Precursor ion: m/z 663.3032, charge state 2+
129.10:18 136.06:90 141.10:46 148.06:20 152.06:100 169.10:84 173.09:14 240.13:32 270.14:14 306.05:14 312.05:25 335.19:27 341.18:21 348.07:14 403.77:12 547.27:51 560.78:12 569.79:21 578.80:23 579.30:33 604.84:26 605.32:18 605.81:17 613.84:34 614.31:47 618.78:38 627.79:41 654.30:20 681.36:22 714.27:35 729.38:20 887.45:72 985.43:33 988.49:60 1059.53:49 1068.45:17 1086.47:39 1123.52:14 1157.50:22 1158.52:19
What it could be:
  APATGTIS(ph)PDSTK, 98%
Modifications: phosphorylation on S8
Formula: C52H89N14O24P
Calculated mass: 1324.5912 Da
Observed mass: 1324.592 Da
Stretches of unproven order: G5-I7, P9-D10, S11-K13
Identified fragments: 169.10 -> b2, 887.45 -> y9-H3PO4, 988.49 -> y10-H3PO4, 547.27 -> y5, 1059.53 -> y11-H3PO4, 614.31 -> p-H3PO4^2+, 141.10 -> a2, 627.79 -> y12^2+, 1086.47 -> y10, 618.78 -> y12-H2O^2+, 714.27 -> y6, 985.43 -> y9, 240.13 -> b3, 335.19 -> y3, 578.80 -> y12-H3PO4^2+, 1157.50 -> y11, 681.36 -> b8-H3PO4, 341.18 -> b4, 654.30 -> p-H2O^2+, 729.38 -> y7-H3PO4, 1158.52 -> y11 M+1, 129.10 -> y1-H2O, 1068.45 -> y10-H2O, 173.09 -> int(AT), 270.14 -> int(PAT)

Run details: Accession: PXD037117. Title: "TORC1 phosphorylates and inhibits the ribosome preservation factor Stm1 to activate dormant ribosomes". Organisms in this study: Saccharomyces cerevisiae and Homo sapiens. Recorded for this sample: extract: phosphopeptides (Fe(III)-IMAC enrichment). Data were collected on Orbitrap Fusion Lumos.